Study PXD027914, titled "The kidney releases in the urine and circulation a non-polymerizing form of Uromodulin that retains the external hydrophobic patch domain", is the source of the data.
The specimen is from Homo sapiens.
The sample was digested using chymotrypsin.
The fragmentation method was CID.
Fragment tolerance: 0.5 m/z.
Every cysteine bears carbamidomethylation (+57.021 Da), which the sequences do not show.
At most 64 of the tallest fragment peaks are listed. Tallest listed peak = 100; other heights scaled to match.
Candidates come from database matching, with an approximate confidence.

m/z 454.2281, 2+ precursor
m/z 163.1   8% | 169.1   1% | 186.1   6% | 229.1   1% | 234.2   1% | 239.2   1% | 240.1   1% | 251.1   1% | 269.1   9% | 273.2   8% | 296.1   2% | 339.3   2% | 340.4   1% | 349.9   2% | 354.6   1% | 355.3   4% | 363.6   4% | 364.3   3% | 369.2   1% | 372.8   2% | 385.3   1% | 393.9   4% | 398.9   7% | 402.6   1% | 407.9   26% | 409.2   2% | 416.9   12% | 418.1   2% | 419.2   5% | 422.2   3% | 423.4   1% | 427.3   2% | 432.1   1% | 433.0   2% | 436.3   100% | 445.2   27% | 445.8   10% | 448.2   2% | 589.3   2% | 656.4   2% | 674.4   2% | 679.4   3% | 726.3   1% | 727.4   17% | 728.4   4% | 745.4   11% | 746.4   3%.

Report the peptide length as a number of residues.
Length: 9 residues.

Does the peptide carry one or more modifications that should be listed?
The answer is no.

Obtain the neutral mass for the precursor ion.
906.442 Da [(m/z − 1.00728) × 2].

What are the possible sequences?
EVRTSTASG
P(correct): 99%

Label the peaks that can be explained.
y2	163.1
b8-H2O^2	407.9
b8^2	416.9
y5	422.2
parent-H2O^2	445.2
y7	679.4
b7-H2O	727.4
b7	745.4
b7 iso1	746.4